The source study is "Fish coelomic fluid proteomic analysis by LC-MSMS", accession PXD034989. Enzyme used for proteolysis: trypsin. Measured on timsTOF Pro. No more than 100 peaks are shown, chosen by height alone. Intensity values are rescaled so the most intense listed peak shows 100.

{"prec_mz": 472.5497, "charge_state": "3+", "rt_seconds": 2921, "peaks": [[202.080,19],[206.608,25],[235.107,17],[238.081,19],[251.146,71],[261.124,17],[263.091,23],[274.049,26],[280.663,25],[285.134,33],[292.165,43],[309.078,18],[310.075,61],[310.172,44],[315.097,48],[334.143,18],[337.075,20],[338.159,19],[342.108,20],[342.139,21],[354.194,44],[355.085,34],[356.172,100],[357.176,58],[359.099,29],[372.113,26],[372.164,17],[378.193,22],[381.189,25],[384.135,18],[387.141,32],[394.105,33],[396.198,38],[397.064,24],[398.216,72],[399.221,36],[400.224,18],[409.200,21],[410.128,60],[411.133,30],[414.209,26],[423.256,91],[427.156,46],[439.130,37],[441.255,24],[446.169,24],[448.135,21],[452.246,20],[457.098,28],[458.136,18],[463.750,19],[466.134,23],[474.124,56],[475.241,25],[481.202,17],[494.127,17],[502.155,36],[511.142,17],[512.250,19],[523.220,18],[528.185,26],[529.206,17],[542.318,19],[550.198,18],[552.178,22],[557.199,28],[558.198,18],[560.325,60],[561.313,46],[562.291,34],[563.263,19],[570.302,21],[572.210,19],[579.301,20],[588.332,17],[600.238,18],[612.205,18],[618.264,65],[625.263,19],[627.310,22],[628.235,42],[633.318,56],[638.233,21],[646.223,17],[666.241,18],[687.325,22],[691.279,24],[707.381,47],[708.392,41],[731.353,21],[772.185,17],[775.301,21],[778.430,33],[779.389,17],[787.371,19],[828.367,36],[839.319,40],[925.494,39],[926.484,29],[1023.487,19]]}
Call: M(+15.99)NNDFAFHLYK, confident
Modifications: oxidation on M1
Formula: C65H90N16O18S
Calculated mass: 1414.6340 Da
Precursor error: -4.7 ppm
Matched intensity: 20%
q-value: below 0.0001
Stretches of unproven order: M1-D4, Y10-K11
Ion assignments:
  423.256 y3+
  560.325 y4+
  707.381 y5+
  427.156 b4-CH4SO+
  310.172 y2+
  354.194 y5++
  292.165 y2-H2O+
  839.319 b7-NH3+
  925.494 y7+
  778.430 y6+
  359.099 b3-NH3+
  280.663 y4++
  638.233 b5+
  512.250 y8-NH3++
  1023.487 y8-NH3+